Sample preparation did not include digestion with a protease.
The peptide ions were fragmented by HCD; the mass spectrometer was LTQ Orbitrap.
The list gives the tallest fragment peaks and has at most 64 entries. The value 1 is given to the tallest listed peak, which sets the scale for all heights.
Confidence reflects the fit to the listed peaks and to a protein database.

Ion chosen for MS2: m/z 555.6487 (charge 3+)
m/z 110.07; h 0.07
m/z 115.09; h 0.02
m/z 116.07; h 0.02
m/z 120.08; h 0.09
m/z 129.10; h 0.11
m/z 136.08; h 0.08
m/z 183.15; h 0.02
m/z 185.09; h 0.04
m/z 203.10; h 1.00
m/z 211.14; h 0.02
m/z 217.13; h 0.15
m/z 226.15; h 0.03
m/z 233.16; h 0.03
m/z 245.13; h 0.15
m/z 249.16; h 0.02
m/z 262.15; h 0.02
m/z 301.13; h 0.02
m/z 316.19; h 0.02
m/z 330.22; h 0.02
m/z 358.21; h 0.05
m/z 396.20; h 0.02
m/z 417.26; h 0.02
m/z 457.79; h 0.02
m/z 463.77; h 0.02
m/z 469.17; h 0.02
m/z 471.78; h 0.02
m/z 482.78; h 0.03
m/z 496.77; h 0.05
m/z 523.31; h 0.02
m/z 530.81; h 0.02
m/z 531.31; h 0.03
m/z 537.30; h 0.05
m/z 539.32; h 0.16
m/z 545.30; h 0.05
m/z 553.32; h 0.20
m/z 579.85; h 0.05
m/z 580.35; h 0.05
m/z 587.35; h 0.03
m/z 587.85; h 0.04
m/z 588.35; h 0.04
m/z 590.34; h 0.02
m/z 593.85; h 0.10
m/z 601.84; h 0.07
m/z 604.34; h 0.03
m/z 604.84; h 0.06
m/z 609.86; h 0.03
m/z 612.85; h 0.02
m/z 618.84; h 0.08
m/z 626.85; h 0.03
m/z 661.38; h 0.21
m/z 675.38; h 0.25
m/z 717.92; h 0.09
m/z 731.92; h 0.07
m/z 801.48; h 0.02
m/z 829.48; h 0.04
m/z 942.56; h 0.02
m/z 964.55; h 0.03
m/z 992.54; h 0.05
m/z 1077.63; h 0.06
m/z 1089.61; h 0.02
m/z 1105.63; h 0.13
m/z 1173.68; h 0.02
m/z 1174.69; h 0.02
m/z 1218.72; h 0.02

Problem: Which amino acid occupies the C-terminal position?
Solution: Serine, i.e. S.

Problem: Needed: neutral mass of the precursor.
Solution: 1663.924 Da, from (m/z − 1.00728) × 3.

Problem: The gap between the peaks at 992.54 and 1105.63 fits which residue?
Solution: A residue mass of 113.08, that of leucine or isoleucine (L/I), matches the observed gap of 113.09.

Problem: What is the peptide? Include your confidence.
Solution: LFRKFHYLPFLPS (confidence 0.99)

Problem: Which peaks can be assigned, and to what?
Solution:
y2: 203.10
y3: 316.19
b3: 417.26
b6: 829.48
b7: 992.54
b7++: 496.77
b8: 1105.63
b8++: 553.32
b9++: 601.84
b10++: 675.38
b11++: 731.92
y2-H2O: 185.09
a2: 233.16
a6: 801.48
a7: 964.55
a8: 1077.63
internal-LP-CO: 183.15
internal-LP: 211.14
internal-PF-CO: 217.13
internal-PF: 245.13
internal-HY: 301.13
internal-LPF: 358.21
imm. H: 110.07
imm. F: 120.08
imm. Y: 136.08

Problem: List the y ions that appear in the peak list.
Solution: y2 and y3.

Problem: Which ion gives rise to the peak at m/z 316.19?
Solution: The peak at m/z 316.19 is the ion y3, which here means the last 3 residues (LPS), charge 1+.

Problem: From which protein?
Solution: HLA class II histocompatibility antigen, DR alpha chain (HLA-DRA, P01903), residues 169 to 181.

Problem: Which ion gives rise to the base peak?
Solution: Assignment for m/z 203.10: y2, i.e. the last 2 residues (PS), charge 1+.